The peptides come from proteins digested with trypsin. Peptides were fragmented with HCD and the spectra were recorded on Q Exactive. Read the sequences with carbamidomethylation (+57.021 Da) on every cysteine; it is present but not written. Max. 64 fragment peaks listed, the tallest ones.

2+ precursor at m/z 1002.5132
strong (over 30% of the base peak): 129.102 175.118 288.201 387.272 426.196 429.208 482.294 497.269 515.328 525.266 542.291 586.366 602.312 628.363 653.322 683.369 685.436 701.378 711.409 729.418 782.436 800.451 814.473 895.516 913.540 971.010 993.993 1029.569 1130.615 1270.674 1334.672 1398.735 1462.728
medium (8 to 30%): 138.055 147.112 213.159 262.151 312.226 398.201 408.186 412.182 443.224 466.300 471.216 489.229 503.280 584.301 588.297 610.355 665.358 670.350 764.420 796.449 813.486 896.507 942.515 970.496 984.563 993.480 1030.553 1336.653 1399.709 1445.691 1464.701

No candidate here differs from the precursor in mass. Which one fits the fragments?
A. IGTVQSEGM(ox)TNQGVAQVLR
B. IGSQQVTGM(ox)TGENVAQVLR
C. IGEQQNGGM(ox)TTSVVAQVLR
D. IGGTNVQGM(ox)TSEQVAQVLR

D, i.e. IGGTNVQGM(ox)TSEQVAQVLR. Tally of matched b and y ions: 7 for A, 6 for B, 6 for C and 14 for D.

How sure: 99%
Peak labels:
175.118,y1
288.201,y2
387.272,y3
515.328,y4
586.366,y5
685.436,y6
813.486,y7
1029.569,y9
1130.615,y10
1334.672,y12
1462.728,y13
443.224,b5
542.291,b6
670.350,b7
1270.674,y12-CH4SO
1398.735,y13-CH4SO
1445.691,y13-NH3
426.196,b5-NH3
525.266,b6-NH3
653.322,b7-NH3
993.993,prec-NH3++